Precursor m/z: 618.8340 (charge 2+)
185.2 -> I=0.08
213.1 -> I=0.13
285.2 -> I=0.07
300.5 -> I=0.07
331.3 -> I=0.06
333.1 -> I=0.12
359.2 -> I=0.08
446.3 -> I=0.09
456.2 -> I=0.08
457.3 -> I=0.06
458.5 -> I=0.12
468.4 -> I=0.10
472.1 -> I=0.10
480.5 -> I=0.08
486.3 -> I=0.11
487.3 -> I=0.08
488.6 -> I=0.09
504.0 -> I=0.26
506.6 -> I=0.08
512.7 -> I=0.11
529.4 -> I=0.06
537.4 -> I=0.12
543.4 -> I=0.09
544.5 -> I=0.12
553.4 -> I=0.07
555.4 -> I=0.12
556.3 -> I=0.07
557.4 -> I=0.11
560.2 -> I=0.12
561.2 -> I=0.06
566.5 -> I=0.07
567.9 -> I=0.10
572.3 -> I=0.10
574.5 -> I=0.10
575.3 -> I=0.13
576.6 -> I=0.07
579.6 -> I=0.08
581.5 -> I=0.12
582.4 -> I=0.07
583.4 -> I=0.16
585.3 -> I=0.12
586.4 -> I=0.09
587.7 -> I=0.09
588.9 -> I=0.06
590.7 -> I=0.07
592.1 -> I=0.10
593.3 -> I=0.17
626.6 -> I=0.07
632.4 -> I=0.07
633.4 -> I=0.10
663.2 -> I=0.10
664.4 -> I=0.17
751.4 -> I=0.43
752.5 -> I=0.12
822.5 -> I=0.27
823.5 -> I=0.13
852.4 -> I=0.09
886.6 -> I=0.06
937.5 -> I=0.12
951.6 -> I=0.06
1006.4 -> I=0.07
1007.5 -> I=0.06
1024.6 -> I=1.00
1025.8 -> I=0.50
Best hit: VLSDASAFIWK (very strong)
PTMs: none
Molecular formula: C59H89N13O16
Precursor error: -1.3 ppm
Backbone bonds with an ion: 8 of 10
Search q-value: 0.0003
Residues the ladder does not order: V1-L2, W10-K11
Marked peaks:
| m/z | ion |
|---|---|
| 185.2 | a2 |
| 213.1 | b2 |
| 333.1 | y2 |
| 446.3 | y3 |
| 486.3 | b5 |
| 512.7 | y9^2+ |
| 555.4 | b6-H2O |
| 575.3 | y4-H2O |
| 593.3 | y4 |
| 664.4 | y5 |
| 751.4 | y6 |
| 752.5 | y6 iso1 |
| 822.5 | y7 |
| 823.5 | y7 iso1 |
| 886.6 | b9-H2O |
| 937.5 | y8 |
| 1006.4 | y9-H2O |
| 1024.6 | y9 |
| 1025.8 | y9 iso1 |

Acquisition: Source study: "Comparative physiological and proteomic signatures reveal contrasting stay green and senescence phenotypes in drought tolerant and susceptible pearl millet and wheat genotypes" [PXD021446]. Species listed for the study: Triticum aestivum and [Pennisetum] glaucum subsp. monodii. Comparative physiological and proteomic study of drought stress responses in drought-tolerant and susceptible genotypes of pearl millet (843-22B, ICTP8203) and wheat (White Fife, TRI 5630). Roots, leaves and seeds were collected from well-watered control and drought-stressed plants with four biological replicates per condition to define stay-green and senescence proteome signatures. SDS/phenol protein extraction, SDS-PAGE pre-fractionation, in-gel trypsin digestion; 1 µg peptides on EASY-Spray C18 50 cm column, 90 min gradient, nESI-MS/MS on LTQ Orbitrap Elite, top-20 CID data-dependent acquisition; NSAF label-free quantification. The sample: extract: total protein, SDS-PAGE pre-fractionated, in-gel tryptic digest. Digestion: trypsin. Spectra from LTQ Orbitrap Elite, fragmentation method CID. The fragment scans are low resolution (about ±0.5 m/z).